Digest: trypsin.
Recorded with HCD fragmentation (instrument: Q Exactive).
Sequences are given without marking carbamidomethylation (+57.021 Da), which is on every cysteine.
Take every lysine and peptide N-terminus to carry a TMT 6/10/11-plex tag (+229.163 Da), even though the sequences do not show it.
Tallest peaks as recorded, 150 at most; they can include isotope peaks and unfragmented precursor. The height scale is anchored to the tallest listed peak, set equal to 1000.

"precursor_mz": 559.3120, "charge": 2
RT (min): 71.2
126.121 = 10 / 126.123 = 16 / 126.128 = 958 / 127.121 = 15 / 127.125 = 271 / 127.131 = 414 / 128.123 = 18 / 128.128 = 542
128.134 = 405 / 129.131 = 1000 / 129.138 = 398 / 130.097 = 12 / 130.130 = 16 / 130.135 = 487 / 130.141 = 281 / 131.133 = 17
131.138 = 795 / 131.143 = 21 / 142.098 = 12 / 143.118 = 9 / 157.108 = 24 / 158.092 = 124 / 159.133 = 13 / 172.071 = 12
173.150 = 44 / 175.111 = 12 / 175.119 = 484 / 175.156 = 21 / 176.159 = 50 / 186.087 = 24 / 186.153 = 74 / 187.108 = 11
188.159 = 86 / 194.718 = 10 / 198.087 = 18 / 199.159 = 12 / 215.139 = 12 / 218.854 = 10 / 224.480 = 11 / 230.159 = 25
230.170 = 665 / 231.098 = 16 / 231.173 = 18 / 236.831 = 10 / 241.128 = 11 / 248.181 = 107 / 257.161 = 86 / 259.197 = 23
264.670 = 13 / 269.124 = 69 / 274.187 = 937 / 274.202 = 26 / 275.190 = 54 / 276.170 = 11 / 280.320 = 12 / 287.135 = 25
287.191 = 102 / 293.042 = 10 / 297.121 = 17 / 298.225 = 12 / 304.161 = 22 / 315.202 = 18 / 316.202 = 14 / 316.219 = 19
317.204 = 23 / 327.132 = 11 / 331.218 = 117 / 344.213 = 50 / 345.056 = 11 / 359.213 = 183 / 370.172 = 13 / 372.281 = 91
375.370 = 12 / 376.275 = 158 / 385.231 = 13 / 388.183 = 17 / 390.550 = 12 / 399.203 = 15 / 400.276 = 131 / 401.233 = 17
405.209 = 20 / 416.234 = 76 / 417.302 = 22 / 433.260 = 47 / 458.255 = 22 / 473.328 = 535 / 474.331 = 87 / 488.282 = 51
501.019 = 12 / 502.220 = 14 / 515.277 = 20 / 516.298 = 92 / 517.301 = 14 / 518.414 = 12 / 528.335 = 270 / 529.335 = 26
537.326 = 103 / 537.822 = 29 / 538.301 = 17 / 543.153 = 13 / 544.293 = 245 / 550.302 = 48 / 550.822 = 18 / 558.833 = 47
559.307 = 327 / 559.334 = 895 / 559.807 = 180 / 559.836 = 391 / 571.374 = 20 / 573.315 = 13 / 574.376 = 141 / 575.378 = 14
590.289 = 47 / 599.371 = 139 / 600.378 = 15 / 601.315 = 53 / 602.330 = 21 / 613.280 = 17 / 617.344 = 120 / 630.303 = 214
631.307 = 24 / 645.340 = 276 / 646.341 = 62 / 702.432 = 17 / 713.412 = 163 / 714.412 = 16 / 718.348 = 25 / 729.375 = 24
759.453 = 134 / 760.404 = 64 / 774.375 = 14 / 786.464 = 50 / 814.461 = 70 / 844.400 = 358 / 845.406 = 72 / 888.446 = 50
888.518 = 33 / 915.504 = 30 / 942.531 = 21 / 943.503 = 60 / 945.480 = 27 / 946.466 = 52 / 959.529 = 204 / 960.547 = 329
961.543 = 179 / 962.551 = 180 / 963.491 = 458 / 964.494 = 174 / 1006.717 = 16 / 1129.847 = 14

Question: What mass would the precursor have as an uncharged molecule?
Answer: Result 1116.609 Da; calc: (m/z − 1.00728) × 2.

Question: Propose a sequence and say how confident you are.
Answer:
  GIQANTER	0.99

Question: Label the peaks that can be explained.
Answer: 126.121 reporter ion, 126.123 reporter ion, 126.128 reporter ion, 127.121 reporter ion, 127.125 reporter ion, 127.131 reporter ion, 128.123 reporter ion, 128.128 reporter ion, 128.134 reporter ion, 129.131 reporter ion, 129.138 reporter ion, 130.130 reporter ion, 130.135 reporter ion, 130.141 reporter ion, 131.133 reporter ion, 131.138 reporter ion, 131.143 reporter ion, 157.108 y1-H2O, 158.092 y1-NH3, 175.119 y1, 230.170 tag ion, 231.173 tag ion 13C, 259.197 a1, 287.135 y2-NH3, 287.191 b1, 304.161 y2, 372.281 a2, 388.183 y3-NH3, 400.276 b2, 405.209 y3, 502.220 y4-NH3, 528.335 b3, 529.335 b3 13C, 550.302 p-H2O 2+, 559.307 p 2+, 559.807 p 2+ 13C, 571.374 a4, 590.289 y5, 599.371 b4, 600.378 b4 13C, 713.412 b5, 714.412 b5 13C, 718.348 y6, 786.464 a6, 814.461 b6, 915.504 a7, 943.503 b7